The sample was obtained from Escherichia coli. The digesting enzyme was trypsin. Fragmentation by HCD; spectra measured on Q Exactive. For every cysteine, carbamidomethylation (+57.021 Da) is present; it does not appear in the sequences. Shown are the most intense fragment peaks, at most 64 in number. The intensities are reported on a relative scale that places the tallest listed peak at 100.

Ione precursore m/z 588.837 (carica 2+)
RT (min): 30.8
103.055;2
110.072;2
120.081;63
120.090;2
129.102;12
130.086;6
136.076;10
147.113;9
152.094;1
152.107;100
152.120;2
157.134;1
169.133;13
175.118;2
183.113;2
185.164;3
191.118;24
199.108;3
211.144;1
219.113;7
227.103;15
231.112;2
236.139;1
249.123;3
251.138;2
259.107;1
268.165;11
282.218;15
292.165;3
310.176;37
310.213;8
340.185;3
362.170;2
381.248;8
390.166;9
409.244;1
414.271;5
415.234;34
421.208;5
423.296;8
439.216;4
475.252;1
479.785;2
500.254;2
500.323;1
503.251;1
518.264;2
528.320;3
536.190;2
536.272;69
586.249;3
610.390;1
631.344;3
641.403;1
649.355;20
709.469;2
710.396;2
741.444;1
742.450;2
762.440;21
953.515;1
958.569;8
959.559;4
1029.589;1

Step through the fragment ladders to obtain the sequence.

The precursor at m/z 588.837 with charge 2+ has a neutral mass of 1175.659 Da.

y series, C-terminal residue first, counted from water plus a proton (19.018):
y1 147.113: +128.095 = K
y2 310.176: +163.063 = Y
y3 439.216: +129.040 = E
y4 536.272: +97.056 = P
y5 649.355: +113.083 = L/I
y6 762.440: +113.085 = L/I
y? 958.569: +196.129 = a mass that would fit P + V
y? 1029.589: +71.020 = A
Step from the last y ion to MH+: 147.08 = F

The b-ion series, read from the N-terminus, with a start of 1.007 (one proton):
b2 219.113: +218.106 = a mass that would fit A + F
b? 415.234: +196.121 = a mass that would fit P + V
b? 528.320: +113.086 = L/I
b? 641.403: +113.083 = L/I

Reading, N- to C-terminus: FA[196.121]LLPEYK (unresolved stretches are given as masses). L is written for L/I.

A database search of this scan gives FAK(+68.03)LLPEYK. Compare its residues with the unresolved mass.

196.121 = K(+68.03) (calculated 196.121)
Its calculated mass is 1175.659 Da, and the precursor gives 1175.659.

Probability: 0.99
Annotation: 536.27 [y(4)]; 120.08 [F immonium]; 310.18 [y(2)]; 415.23 [b(3)]; 191.12 [a(2)]; 762.44 [y(6)]; 649.36 [y(5)]; 227.10 [int(PE)]; 282.22 [int(K(+68.03)L-28)]; 129.10 [y(1)-18]; 268.17 [int(AK(+68.03))]; 136.08 [Y immonium]; 390.17 [int(PEY)]; 147.11 [y(1)]; 958.57 [y(7)]; 381.25 [int(AK(+68.03)L)]; 423.30 [int(K(+68.03)LL)]; 310.21 [int(K(+68.03)L)]; 219.11 [b(2)]; 130.09 [y(1)-17]; 421.21 [y(3)-18]; 439.22 [y(3)]; 528.32 [b(4)]; 292.17 [y(2)-18]; 340.19 [int(LPE)]; 199.11 [int(PE-28)]; 631.34 [y(5)-18]; 479.79 [y(7)^2]; 518.26 [y(4)-18]; 1029.59 [y(8)]; 503.25 [int(LPEY)]; 211.14 [int(LP)]; 500.32 [a(4)]; 641.40 [b(5)]